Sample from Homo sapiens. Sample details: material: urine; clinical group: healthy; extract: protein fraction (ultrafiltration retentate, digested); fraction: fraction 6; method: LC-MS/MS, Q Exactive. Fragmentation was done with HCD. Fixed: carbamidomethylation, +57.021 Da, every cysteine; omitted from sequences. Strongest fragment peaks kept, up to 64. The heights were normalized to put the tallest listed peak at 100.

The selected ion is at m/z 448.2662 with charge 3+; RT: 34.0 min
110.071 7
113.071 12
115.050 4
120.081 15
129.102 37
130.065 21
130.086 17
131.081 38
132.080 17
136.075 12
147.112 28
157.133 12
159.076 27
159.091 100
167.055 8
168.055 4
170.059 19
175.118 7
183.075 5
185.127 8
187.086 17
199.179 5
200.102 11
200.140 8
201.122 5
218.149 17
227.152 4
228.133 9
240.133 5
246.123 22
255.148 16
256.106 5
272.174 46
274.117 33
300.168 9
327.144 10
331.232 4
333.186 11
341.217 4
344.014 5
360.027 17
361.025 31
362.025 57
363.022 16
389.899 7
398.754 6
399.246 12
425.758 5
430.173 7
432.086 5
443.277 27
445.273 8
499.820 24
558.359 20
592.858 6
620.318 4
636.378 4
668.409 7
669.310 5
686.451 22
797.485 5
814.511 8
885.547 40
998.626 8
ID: ASWIAQKLNLAK, high
Mods: none; Molecular formula: C62H103N17O16; Explained intensity: 64%; Bond coverage: 11 of 11; From protein: Di-N-acetylchitobiase (CTBS, Q01459); Organism: Homo sapiens; Neutral mass: 1341.777 Da; Order not shown by the fragments: none
Interpreted peaks:
  147.112 y1
  218.149 y2
  331.232 y3
  445.273 y4
  558.359 y5
  686.451 y6
  814.511 y7
  885.547 y8
  443.277 y8++
  998.626 y9
  499.820 y9++
  592.858 y10++
  636.378 y11++
  159.076 b2
  129.102 y1-H2O
  130.086 y1-NH3
  200.140 y2-H2O
  201.122 y2-NH3
  797.485 y7-NH3
  399.246 y7-NH3++
  327.144 b3-H2O
  131.081 a2
  157.133 internal IA-CO
  185.127 internal IA
  200.102 internal AQ
  228.133 internal LN
  246.123 internal SW-CO
  256.106 internal SW-H2O
  272.174 internal WI-CO
  274.117 internal SW
  300.168 internal WI
  341.217 internal LNL
  159.091 Imm-W